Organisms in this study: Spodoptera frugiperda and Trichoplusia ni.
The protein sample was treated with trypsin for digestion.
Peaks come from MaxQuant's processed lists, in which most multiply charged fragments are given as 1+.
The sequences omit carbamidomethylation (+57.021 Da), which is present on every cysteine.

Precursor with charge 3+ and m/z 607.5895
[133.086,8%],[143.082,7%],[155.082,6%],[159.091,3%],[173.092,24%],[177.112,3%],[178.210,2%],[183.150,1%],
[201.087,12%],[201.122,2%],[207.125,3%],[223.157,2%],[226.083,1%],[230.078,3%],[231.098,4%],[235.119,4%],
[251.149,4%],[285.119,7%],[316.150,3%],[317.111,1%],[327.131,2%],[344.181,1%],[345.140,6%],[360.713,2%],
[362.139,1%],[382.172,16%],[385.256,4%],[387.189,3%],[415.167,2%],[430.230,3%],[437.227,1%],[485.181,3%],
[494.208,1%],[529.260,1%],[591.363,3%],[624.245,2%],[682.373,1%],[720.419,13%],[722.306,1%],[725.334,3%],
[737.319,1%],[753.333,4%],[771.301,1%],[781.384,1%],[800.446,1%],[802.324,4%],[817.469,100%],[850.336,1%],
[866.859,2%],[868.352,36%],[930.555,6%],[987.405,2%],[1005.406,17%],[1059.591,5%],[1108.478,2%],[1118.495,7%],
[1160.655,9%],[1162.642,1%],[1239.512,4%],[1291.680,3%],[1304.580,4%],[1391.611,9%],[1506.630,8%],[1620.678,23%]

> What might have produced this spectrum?
AENDSWLHPEEMPHE (confidence 0.99)

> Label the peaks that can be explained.
y2 +HE (285.119), y3 +P (382.172), y6 +EEM (771.301), y7 +P (868.352), y8 +H (1005.406), y9 +L (1118.495), y10 +W (1304.580), y11 +S (1391.611), y12 +D (1506.630), y13 +N (1620.678), b2 +AE (201.087), y5-18 (624.245), y7-18 (850.336), y8-18 (987.405), y8-18^2 (494.208), y13-17^2 (802.324), a2 (173.092), internal HP-28 (207.125), internal LH-28 (223.157), internal ND (230.078), internal HP (235.119), internal LH (251.149), internal NDS (317.111), internal WLH (437.227), imm(W) (159.091)

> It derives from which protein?
Mitogen-activated protein kinase kinase kinase 7 (LOC118271699, A0A9R0ETR7, Spodoptera frugiperda), residues 691 to 705 (not unique: other genes encoding it, 2).

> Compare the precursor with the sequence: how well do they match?
Theoretical m/z 607.5897; mass error -0.3 ppm.

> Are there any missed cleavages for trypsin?
No site was missed.

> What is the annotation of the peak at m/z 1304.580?
Ion y10 is the peak at m/z 1304.580: the last 10 residues (WLHPEEMPHE), charge 1+.